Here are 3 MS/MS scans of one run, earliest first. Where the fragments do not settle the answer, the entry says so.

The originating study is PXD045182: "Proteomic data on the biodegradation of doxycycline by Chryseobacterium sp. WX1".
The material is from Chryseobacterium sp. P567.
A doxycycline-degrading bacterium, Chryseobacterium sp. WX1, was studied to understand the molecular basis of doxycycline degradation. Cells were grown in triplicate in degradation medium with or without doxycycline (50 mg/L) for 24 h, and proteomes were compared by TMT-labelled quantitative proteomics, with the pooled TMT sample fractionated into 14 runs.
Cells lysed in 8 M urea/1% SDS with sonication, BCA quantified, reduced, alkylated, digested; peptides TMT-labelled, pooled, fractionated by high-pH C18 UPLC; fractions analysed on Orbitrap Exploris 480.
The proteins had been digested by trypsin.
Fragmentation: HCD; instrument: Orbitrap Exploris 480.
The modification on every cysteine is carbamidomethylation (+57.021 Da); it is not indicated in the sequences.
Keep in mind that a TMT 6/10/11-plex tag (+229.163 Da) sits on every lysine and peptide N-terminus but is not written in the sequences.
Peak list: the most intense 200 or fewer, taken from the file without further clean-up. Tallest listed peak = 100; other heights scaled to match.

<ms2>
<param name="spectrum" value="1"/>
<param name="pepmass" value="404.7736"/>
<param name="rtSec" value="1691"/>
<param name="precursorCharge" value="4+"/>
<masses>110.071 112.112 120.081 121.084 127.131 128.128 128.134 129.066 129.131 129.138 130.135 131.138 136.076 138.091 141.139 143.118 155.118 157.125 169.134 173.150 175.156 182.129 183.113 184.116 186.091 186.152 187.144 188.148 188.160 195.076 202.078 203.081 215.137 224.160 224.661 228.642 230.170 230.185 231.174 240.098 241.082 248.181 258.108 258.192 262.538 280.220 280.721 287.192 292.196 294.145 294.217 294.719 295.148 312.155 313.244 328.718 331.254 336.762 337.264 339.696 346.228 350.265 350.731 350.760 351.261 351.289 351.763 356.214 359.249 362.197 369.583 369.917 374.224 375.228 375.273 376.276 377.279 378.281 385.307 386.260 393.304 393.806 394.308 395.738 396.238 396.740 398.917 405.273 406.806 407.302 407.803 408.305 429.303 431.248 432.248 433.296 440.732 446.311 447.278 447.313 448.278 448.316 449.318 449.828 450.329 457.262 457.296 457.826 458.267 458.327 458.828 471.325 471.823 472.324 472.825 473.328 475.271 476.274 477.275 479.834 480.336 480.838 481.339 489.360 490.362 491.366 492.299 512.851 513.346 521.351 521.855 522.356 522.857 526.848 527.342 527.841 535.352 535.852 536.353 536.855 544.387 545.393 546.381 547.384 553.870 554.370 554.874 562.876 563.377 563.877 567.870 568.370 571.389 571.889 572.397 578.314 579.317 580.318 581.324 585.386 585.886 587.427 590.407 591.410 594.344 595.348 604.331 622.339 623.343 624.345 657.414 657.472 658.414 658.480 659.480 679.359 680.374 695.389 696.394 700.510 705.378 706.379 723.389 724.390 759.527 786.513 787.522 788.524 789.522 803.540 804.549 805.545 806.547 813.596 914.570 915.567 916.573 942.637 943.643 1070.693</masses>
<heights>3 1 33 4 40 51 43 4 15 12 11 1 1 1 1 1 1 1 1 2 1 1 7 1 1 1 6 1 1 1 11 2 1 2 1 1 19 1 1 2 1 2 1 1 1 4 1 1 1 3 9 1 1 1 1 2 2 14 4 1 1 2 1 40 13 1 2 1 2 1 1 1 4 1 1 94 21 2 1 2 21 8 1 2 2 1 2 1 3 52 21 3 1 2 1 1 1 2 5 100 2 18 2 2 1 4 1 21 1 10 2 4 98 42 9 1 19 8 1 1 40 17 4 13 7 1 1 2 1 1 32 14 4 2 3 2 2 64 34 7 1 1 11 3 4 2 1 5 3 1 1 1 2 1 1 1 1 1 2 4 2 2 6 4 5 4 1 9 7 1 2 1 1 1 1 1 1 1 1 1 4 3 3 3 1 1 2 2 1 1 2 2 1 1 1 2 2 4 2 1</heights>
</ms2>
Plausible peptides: {"KLIEQVAK": "very high, 98%"}
PTMs: only the fixed ones; Molecular formula: C66[13C]12H137N14[15N]3O18
Assigned peaks:
376.276  y1 +K
447.313  y2 +A
224.160  y2^2+
546.381  y3 +V
916.573  y6 +IEQ
587.427  b1 +K
294.217  b1^2+
700.510  b2 +L
350.760  b2^2+
813.596  b3 +I
407.302  b3^2+
942.637  b4 +E
471.823  b4^2+
1070.693  b5 +Q
535.852  b5^2+
585.386  b6^2+ +V
359.249  y1-NH3
429.303  y2-H2O
657.414  y4-NH3
526.848  b5-H2O^2+
527.342  b5-NH3^2+
240.098  internal-EQ-H2O
258.108  internal-EQ
230.170  tag ion
127.131  reporter
128.128  reporter
128.134  reporter
129.131  reporter
129.138  reporter
130.135  reporter
131.138  reporter
224.661  y2^2+ 13C
231.174  tag ion 13C
294.719  b1^2+ 13C
351.261  b2^2+ 13C
351.763  b2^2+ 13C2
377.279  y1 13C
378.281  y1 13C2
407.803  b3^2+ 13C
408.305  b3^2+ 13C2
448.316  y2 13C
449.318  y2 13C2
472.324  b4^2+ 13C
472.825  b4^2+ 13C2
473.328  b4^2+ 13C3
527.841  b5-NH3^2+ 13C
536.353  b5^2+ 13C
536.855  b5^2+ 13C2
547.384  y3 13C
585.886  b6^2+ 13C
658.414  y4-NH3 13C
943.643  b4 13C

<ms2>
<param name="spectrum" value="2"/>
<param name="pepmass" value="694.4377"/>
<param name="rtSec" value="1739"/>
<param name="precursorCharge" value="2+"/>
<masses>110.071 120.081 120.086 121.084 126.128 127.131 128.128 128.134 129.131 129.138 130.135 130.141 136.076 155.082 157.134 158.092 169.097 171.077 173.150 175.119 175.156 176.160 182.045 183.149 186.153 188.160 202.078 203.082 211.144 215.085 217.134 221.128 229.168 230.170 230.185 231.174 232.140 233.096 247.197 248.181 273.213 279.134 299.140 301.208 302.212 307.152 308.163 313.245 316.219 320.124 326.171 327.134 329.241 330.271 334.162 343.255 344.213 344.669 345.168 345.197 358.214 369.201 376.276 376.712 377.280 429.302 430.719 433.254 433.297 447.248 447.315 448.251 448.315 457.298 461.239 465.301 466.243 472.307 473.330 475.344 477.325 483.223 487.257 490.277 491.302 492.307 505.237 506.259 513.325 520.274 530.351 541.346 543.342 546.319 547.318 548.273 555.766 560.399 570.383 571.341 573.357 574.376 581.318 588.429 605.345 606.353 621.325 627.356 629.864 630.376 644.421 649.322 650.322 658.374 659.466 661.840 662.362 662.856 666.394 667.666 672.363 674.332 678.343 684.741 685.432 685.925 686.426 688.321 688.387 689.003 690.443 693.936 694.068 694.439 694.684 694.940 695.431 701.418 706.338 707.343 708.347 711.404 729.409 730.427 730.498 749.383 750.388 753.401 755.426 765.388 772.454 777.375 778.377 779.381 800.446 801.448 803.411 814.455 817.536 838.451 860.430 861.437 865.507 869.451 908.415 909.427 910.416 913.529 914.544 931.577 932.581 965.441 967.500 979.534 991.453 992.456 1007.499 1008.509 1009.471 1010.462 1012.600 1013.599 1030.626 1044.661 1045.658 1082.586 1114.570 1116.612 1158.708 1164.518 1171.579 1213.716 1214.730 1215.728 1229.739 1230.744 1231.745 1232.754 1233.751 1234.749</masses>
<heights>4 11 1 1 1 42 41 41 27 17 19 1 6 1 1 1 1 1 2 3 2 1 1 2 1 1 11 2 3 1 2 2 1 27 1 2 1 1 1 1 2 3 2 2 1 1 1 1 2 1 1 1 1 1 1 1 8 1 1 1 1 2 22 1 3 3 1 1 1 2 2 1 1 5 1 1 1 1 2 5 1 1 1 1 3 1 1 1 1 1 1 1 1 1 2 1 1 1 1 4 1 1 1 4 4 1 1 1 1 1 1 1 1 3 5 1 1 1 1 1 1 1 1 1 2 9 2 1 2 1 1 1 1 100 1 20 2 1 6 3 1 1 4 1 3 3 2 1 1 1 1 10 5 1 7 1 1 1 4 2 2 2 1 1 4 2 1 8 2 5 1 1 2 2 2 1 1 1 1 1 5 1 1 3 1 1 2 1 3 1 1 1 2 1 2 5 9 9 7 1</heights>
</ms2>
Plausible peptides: {"NLNSAALVK": "very high, 99%"}
PTMs: only the fixed ones; Molecular formula: C56[13C]8H112N14[15N]2O17
Assigned peaks:
376.276  y1 +K
475.344  y2 +V
588.429  y3 +L
659.466  y4 +A
730.498  y5 +A
817.536  y6 +S
931.577  y7 +N
1044.661  y8 +L
344.213  b1 +N
457.298  b2 +L
571.341  b3 +N
658.374  b4 +S
729.409  b5 +A
800.446  b6 +A
913.529  b7 +L
1012.600  b8 +V
914.544  y7-NH3
711.404  b5-H2O
316.219  a1
429.302  a2
543.342  a3
630.376  a4
701.418  a5
772.454  a6
685.432  precursor-H2O^2+
685.925  precursor-NH3^2+
694.439  precursor^2+
230.170  tag ion
126.128  reporter
127.131  reporter
128.128  reporter
128.134  reporter
129.131  reporter
129.138  reporter
130.135  reporter
130.141  reporter
231.174  tag ion 13C
377.280  y1 13C
686.426  precursor-NH3^2+ 13C
694.940  precursor^2+ 13C
801.448  b6 13C
932.581  y7 13C
1013.599  b8 13C
1045.658  y8 13C

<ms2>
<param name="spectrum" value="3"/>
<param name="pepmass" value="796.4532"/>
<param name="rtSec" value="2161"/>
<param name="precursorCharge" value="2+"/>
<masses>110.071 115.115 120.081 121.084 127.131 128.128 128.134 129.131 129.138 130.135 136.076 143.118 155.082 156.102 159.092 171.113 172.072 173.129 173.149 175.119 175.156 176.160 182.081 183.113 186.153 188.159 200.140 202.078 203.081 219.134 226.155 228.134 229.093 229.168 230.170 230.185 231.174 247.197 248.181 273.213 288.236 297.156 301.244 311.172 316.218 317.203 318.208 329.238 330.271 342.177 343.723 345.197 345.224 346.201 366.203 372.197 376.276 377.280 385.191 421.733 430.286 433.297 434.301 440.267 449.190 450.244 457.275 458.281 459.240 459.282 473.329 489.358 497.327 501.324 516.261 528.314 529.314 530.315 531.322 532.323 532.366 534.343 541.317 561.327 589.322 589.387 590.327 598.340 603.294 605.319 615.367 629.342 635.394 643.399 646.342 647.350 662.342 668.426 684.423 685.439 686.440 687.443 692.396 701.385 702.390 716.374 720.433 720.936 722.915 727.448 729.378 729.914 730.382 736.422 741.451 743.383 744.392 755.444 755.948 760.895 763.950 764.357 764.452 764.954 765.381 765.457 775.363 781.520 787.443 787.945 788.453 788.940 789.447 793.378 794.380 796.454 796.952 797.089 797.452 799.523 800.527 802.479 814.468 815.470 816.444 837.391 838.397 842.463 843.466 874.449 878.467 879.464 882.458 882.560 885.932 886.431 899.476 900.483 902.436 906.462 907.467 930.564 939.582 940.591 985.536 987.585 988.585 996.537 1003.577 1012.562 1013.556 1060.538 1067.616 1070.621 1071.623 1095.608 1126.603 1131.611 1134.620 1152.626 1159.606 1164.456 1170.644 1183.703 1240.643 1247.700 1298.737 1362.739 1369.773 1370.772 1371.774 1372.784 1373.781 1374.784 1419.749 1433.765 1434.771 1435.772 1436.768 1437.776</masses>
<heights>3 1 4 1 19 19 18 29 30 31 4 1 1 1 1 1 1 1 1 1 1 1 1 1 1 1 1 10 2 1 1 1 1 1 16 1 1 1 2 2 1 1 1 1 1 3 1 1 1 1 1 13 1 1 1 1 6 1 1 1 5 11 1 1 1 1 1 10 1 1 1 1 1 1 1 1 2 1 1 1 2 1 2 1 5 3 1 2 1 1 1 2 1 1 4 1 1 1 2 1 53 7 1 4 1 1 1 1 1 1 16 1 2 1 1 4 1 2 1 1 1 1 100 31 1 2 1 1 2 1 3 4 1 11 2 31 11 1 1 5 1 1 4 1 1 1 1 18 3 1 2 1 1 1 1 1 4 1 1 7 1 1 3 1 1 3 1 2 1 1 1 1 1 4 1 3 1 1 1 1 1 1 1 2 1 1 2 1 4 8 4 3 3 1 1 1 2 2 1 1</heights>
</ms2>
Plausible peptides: {"DLMGM[Oxidation]IPGVGK": "moderate, 80%", "DLM[Oxidation]GMIPGVGK": "very low, 20%"}
The site of the modification is ambiguous.
Assigned peaks, taking the likeliest candidate:
376.276  y1 +K
433.297  y2 +G
532.366  y3 +V
589.387  y4 +G
686.440  y5 +P
343.723  y5^2+
799.523  y6 +I
1003.577  y8 +GM[Oxidation]
1134.620  y9 +M
1247.700  y10 +L
345.197  b1 +D
458.281  b2 +L
589.322  b3 +M
646.342  b4 +G
793.378  b5 +M[Oxidation]
906.462  b6 +I
1060.538  b8 +PG
1159.606  b9 +V
882.560  y7-CH4SO
939.582  y8-CH4SO
1070.621  y9-CH4SO
1183.703  y10-CH4SO
440.267  b2-H2O
729.378  b5-CH4SO
775.363  b5-H2O
842.463  b6-CH4SO
996.537  b8-CH4SO
1095.608  b9-CH4SO
1152.626  b10-CH4SO
317.203  a1
430.286  a2
561.327  a3
765.381  a5
878.467  a6
1131.611  a9
764.452  precursor-CH4SO^2+
787.443  precursor-H2O^2+
796.454  precursor^2+
311.172  internal-PGVG
449.190  internal-LMGM[Oxidation]
230.170  tag ion
127.131  reporter
128.128  reporter
128.134  reporter
129.131  reporter
129.138  reporter
130.135  reporter
231.174  tag ion 13C
318.208  a1 13C
346.201  b1 13C
377.280  y1 13C
434.301  y2 13C
459.282  b2 13C
590.327  b3 13C
647.350  b4 13C
687.443  y5 13C
730.382  b5-CH4SO 13C
764.954  precursor-CH4SO^2+ 13C
765.457  precursor-CH4SO^2+ 13C2
787.945  precursor-H2O^2+ 13C
794.380  b5 13C
796.952  precursor^2+ 13C
797.452  precursor^2+ 13C2
800.527  y6 13C
843.466  b6-CH4SO 13C
879.464  a6 13C
907.467  b6 13C
940.591  y8-CH4SO 13C
1071.623  y9-CH4SO 13C